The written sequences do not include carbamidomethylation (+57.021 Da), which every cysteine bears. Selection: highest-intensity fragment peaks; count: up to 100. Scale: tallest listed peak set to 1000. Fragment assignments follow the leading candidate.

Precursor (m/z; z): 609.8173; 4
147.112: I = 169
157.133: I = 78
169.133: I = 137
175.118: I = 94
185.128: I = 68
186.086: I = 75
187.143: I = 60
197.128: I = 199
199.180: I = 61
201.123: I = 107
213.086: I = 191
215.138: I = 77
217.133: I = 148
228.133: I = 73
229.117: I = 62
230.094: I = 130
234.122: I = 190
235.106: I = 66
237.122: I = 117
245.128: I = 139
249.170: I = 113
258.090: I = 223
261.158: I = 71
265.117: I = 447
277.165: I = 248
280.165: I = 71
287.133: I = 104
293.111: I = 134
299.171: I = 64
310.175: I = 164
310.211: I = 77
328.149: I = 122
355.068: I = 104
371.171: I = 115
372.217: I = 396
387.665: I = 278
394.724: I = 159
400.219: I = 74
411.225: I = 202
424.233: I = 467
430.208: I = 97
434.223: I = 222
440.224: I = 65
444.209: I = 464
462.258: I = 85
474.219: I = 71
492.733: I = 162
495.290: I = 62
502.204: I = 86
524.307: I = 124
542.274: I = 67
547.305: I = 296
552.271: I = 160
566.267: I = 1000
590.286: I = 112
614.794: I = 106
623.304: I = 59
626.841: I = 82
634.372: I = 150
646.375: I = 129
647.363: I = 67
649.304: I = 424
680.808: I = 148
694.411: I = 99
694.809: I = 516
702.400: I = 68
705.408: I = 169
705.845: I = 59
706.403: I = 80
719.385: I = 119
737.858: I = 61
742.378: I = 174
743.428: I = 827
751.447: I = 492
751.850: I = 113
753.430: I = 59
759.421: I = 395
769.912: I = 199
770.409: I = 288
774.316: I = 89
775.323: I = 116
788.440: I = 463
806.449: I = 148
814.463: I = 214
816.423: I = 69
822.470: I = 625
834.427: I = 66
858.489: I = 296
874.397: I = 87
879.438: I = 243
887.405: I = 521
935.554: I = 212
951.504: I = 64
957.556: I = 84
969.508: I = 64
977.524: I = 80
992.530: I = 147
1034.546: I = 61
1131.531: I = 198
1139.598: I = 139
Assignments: b9++ (566.267); y8+ (822.470); b7+ (887.405); b11++ (694.809); b7++ (444.209); b6++ (387.665); y9+ (935.554); y3+ (411.225); b9+ (1131.531); y1+ (147.112); y2+ (310.175); b8++ (492.733); y4+ (524.307); int. PCL (371.171); b10++ (614.794); y6+ (694.411); b6+ (774.316); int. AGG (186.086); int. GGL (228.133); int. LAGG (299.171)
Best hit: HQEQHNIPFPCLLAGGLLTYK 99%
Modified residues: only the fixed ones | Calculated mass: 2435.2420 Da | Intensity explained: 30% | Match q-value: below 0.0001 | Source protein: Dual E2 ubiquitin-conjugating enzyme/E3 ubiquitin-protein ligase BIRC6 (BIRC6, Q9NR09) | Protein positions: 556-576 | Taxon: Homo sapiens | Precursor neutral mass: 2435.240 Da | Order taken from the database: H1-N6, A14-G15, G16-L17

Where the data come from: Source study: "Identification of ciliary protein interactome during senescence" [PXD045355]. Species sampled: Homo sapiens. Recorded for this sample: strain: RPTEC/TERT1; material: renal proximal tubular epithelial cells; genotype: APEX2 only; extract: streptavidin enrichment of biotinylated proteins. Protease for the digest: trypsin. Instrument = Q Exactive.